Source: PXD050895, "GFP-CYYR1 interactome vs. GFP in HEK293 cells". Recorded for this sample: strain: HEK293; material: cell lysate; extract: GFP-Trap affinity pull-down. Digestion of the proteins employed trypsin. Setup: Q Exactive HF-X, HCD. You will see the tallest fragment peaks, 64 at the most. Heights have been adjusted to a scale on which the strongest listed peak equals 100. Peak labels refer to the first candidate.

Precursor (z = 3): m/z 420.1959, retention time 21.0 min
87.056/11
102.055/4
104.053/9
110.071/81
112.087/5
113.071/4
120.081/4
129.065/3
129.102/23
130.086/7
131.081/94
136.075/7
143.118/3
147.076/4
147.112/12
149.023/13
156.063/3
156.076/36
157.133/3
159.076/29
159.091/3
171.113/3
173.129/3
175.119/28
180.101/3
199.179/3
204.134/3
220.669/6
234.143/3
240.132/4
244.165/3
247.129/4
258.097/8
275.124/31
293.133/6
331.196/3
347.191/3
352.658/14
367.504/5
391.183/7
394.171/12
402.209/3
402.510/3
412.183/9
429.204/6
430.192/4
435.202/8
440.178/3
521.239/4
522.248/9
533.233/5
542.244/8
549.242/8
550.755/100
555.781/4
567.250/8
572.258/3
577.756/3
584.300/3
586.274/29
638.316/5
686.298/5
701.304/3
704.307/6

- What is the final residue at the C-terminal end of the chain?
  R = arginine.

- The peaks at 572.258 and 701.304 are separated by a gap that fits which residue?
  Delta = 129.046; match: glutamate (E) (residue mass 129.043).

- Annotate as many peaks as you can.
  550.755: y8^2
131.081: a2
110.071: immonium H
159.076: b2
586.274: y9^2
175.119: y1
104.053: immonium M
522.248: y7^2
542.244: y8-NH3^2
435.202: y3
391.183: y9^3
429.204: y6^2
367.504: y8^3
112.087: immonium R-NH3
102.055: immonium E
159.091: immonium W
577.756: y9-NH3^2
572.258: y4
701.304: y5
129.065: AG internal

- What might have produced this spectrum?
  SAGWREHMER
Probability correct: 99%